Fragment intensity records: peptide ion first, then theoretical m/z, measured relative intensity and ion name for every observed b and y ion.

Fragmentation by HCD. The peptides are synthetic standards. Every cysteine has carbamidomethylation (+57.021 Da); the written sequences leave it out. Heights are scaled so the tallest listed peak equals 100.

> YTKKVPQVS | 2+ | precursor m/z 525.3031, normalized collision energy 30
106.050 : 8.00 "y1"
205.118 : 24.00 "y2"
265.118 : 32.01 "b2"
359.218 : 3.00 "b6^2"
393.248 : 13.00 "y7^2"
423.248 : 74.02 "b7^2"
430.230 : 46.00 "y4"
443.771 : 31.01 "y8^2"
472.782 : 100.00 "b8^2"
521.308 : 13.00 "b4"
620.377 : 47.00 "b5"
657.393 : 9.00 "y6"
785.488 : 39.99 "y7"
845.488 : 23.00 "b7"
886.536 : 10.00 "y8"

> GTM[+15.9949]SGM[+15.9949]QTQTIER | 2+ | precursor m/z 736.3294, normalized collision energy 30
159.076 : 15.00 "b2"
306.112 : 32.01 "b3"
393.144 : 9.00 "b4"
450.165 : 6.00 "b5"
518.293 : 66.02 "y4"
646.352 : 6.00 "y5"
657.295 : 36.01 "y11^2"
707.819 : 10.00 "y12^2"
725.259 : 7.00 "b7"
747.400 : 62.99 "y6"
875.458 : 70.02 "y7"
1022.494 : 26.00 "y8"
1079.515 : 64.99 "y9"
1166.547 : 100.00 "y10"

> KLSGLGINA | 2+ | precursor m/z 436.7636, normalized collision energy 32
204.098 : 37.99 "y2"
242.186 : 7.00 "b2"
278.676 : 1.00 "b6^2"
329.218 : 6.00 "b3"
386.240 : 7.00 "b4"
499.324 : 16.00 "b5"
556.345 : 100.00 "b6"
669.429 : 37.99 "b7"
783.472 : 9.00 "b8"

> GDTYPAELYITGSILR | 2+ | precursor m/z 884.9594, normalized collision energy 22
175.119 : 3.00 "y1"
274.103 : 20.00 "b3"
288.203 : 3.00 "y2"
401.287 : 2.00 "y3"
437.167 : 16.00 "b4"
488.319 : 4.00 "y4"
534.219 : 3.00 "b5"
545.341 : 12.00 "y5"
605.257 : 3.00 "b6"
646.388 : 20.00 "y6"
666.880 : 100.00 "y12^2"
734.299 : 8.00 "b7"
748.411 : 16.00 "y13^2"
759.472 : 16.00 "y7"
798.935 : 2.00 "y14^2"
847.383 : 9.00 "b8"
856.449 : 7.00 "y15^2"
922.536 : 25.00 "y8"
1010.447 : 5.00 "b9"
1035.620 : 16.00 "y9"
1123.531 : 5.00 "b10"
1164.662 : 8.00 "y10"
1224.578 : 3.00 "b11"
1235.699 : 6.00 "y11"
1332.752 : 72.02 "y12"

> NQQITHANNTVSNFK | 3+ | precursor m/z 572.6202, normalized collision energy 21
243.109 : 36.01 "b2"
361.683 : 2.00 "b6^2"
371.167 : 9.00 "b3"
397.201 : 2.00 "b7^2"
454.223 : 5.00 "b8^2"
484.251 : 4.00 "b4"
495.256 : 12.00 "y4"
497.751 : 2.00 "y9^2"
511.244 : 6.00 "b9^2"
561.768 : 10.00 "b10^2"
566.281 : 12.00 "y10^2"
594.325 : 17.00 "y5"
616.805 : 24.00 "y11^2"
673.347 : 37.01 "y12^2"
695.372 : 6.00 "y6"
737.376 : 100.00 "y13^2"
785.374 : 1.00 "b14^2"
793.395 : 4.00 "b7"
801.405 : 4.00 "y14^2"
809.415 : 5.00 "y7"
907.438 : 1.00 "b8"
923.458 : 2.00 "y8"
994.495 : 2.00 "y9"

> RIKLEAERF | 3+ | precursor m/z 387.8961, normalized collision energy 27
166.086 : 10.00 "y1"
199.647 : 2.00 "b3^2"
256.189 : 32.01 "b4^2"
261.637 : 3.00 "y4^2"
270.192 : 24.00 "b2"
320.711 : 13.00 "b5^2"
322.187 : 10.00 "y2"
356.229 : 2.00 "b6^2"
382.701 : 4.00 "y6^2"
398.287 : 64.01 "b3"
446.748 : 2.00 "y7^2"
451.230 : 18.99 "y3"
503.290 : 3.00 "y8^2"
511.371 : 10.00 "b4"
522.267 : 100.00 "y4"
651.310 : 79.98 "y5"
764.394 : 15.00 "y6"
892.489 : 3.00 "y7"

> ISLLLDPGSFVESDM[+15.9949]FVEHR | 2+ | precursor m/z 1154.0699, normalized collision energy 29
175.119 : 6.00 "y1"
201.123 : 6.00 "b2"
312.178 : 11.00 "y2"
314.207 : 34.01 "b3"
427.292 : 35.01 "b4"
441.220 : 9.00 "y3"
540.289 : 3.00 "y4"
540.376 : 6.00 "b5"
655.403 : 14.00 "b6"
687.357 : 3.00 "y5"
826.872 : 100.00 "y14^2"
834.393 : 8.00 "y6"
884.386 : 18.01 "y15^2"
940.928 : 9.00 "y16^2"
949.420 : 3.00 "y7"
997.470 : 9.00 "y17^2"
1036.452 : 13.00 "y8"
1054.012 : 6.00 "y18^2"
1097.528 : 4.00 "y19^2"
1165.494 : 15.00 "y9"
1264.563 : 11.00 "y10"
1411.631 : 9.00 "y11"
1555.685 : 3.00 "y13"
1652.737 : 70.02 "y14"
1767.764 : 17.00 "y15"
1880.848 : 4.00 "y16"